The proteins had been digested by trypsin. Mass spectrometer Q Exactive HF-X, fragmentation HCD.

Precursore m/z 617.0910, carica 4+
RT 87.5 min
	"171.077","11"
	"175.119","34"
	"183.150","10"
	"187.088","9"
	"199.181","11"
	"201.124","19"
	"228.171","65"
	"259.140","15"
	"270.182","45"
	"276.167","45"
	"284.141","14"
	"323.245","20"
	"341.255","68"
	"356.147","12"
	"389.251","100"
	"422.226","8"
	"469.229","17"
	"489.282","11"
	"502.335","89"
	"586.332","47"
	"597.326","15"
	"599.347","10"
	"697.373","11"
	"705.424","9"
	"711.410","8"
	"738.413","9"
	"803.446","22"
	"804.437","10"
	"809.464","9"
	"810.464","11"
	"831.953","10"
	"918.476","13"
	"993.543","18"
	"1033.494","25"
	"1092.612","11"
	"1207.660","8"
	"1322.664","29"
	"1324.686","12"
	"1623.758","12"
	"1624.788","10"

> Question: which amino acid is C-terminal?
Arginine, written R.

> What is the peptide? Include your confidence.
VKIPEELKPWLVDDWDLITR - 99%

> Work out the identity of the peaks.
389.251 = y3, 502.335 = y4, 341.255 = b3, 228.171 = b2, 276.167 = y2, 175.119 = y1, 1033.494 = y8, 803.446 = y6, 323.245 = b3-H2O, 469.229 = internal-IPEE, 259.140 = y2-NH3, 597.326 = internal-PEELK, 284.141 = internal-PW, 918.476 = y7, 356.147 = internal-PEE, 599.347 = y5-H2O, 831.953 = b14^2+

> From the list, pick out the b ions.
b2, b3 and b14.

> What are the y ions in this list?
y1, y2, y3, y4, y6, y7 and y8.

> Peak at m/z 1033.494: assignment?
What appears at m/z 1033.494 is y8, namely the last 8 residues (DDWDLITR), charge 1+.